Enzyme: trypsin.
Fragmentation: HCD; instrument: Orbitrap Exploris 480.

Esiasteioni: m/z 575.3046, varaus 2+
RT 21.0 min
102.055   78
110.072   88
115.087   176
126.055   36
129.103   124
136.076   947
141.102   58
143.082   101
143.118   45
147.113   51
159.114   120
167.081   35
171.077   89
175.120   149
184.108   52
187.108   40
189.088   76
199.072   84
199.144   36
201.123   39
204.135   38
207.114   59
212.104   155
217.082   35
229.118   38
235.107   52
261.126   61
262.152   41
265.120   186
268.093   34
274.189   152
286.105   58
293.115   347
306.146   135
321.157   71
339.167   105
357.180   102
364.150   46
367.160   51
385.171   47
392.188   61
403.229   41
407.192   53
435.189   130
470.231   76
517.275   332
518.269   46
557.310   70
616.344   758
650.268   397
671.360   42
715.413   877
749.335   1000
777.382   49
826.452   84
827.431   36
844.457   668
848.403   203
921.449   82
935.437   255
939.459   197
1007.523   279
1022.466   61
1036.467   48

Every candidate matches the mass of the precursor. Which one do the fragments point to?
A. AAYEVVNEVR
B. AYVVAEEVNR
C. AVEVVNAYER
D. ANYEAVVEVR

A, peptide AAYEVVNEVR. b and y ions with a match: 11 for A, 3 for B, 1 for C and 3 for D.

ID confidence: very high
Identified fragments:
136.076  Y immonium
715.413  y6+
616.344  y5+
844.457  y7+
293.115  YE internal
517.275  y4+
1007.523  y8+
265.120  YE-CO internal
115.087  a2+
274.189  y2+
175.120  y1+
306.146  b3+
435.189  b4+
143.082  b2+
826.452  y7-H2O+
102.055  E immonium
207.114  AY-CO internal
407.192  a4+
235.107  AY internal
364.150  AYE internal
403.229  y3+
201.123  EV-CO internal
229.118  EV internal
827.431  y7-NH3+
199.144  VV internal